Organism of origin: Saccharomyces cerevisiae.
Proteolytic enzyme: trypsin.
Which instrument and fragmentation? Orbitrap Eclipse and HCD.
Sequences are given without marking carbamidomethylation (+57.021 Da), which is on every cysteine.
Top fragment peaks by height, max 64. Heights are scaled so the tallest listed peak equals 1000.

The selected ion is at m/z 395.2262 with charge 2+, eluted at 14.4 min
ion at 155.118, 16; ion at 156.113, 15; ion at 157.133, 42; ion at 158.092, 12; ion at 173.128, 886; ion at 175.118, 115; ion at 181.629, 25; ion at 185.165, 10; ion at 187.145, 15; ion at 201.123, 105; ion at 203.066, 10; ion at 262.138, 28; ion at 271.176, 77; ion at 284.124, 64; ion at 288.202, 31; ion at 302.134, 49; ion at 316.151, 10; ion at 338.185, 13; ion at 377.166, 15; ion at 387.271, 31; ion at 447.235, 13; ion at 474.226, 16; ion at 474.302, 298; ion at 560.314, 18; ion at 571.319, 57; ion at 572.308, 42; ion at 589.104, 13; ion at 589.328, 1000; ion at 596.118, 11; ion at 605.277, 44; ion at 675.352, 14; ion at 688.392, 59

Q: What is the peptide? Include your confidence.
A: TVDSVIR
Confidence: 0.99

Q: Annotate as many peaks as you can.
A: y1 = 175.118 | y2 = 288.202 | y3 = 387.271 | y4 = 474.302 | y5 = 589.328 | y6 = 688.392 | b2 = 201.123 | b3 = 316.151 | y1-NH3 = 158.092 | y2-NH3 = 271.176 | y5-H2O = 571.319 | y5-NH3 = 572.308 | a2 = 173.128 | DS internal = 203.066 | VDS-H2O internal = 284.124 | VDS internal = 302.134

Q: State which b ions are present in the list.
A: b2 and b3.

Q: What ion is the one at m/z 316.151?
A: mz=316.151; ion=b3; description=the first 3 residues (TVD), charge 1+

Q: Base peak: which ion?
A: The m/z 589.328 peak is y5, meaning the last 5 residues (DSVIR), charge 1+.

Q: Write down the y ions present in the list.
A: y1, y2, y3, y4, y5 and y6.